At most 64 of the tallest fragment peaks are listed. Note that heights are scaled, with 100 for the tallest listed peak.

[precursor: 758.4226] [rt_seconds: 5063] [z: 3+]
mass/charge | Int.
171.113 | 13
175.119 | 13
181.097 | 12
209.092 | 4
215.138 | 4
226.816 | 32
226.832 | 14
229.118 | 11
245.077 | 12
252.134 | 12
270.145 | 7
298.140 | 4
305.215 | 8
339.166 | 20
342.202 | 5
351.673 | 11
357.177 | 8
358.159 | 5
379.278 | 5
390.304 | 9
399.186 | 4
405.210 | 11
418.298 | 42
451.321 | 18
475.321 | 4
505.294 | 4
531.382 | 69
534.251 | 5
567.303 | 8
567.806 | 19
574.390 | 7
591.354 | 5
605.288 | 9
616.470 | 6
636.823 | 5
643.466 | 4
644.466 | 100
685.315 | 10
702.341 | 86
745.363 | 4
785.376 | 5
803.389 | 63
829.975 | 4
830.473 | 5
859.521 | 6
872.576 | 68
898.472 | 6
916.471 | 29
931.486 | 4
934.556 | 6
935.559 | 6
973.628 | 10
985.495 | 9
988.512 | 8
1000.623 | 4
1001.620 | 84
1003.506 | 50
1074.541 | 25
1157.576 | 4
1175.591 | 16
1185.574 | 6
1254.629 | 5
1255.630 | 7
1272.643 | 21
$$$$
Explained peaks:
mz,ion
175.119,y_1 +R
405.210,y_3 +TE
534.251,y_4 +E
605.288,y_5 +A
702.341,y_6 +P
351.673,y_6++
803.389,y_7 +T
916.471,y_8 +L
1003.506,y_9 +S
1074.541,y_10 +A
1175.591,y_11 +T
1272.643,y_12 +P
636.823,y_12++
418.298,b_1 +(+304.21)-I
531.382,b_2 +L
644.466,b_3 +I
872.576,b_5 +LD
1001.620,b_6 +E
685.315,y_6-NH3
785.376,y_7-H2O
985.495,y_9-H2O
1157.576,y_11-H2O
1254.629,y_12-H2O
390.304,a_1
616.470,a_3
973.628,a_6
215.138,int. LT
229.118,int. LD
245.077,int. DE
252.134,int. PTA-H2O
270.145,int. PTA
298.140,int. PAE
342.202,int. ILD
357.177,int. PTAS
358.159,int. LDE
399.186,int. EPTA
305.215,intact tag
1255.630,y_12-H2O 13C
Peptide matches:
  (+304.21)-ILILDEPTASLTPAETER [99%]
Modifications: a TMTpro tag on the N-terminus | Molecular formula: C94[13C]7H170N22[15N]2O34 | Share of listed intensity explained: 79% | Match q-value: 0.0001 | Observed mass: 2272.246 Da | Order not shown by the fragments: L4-D5, T16-E17

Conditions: Enzyme used for proteolysis: trypsin. Note that the instrument was Orbitrap Fusion Lumos.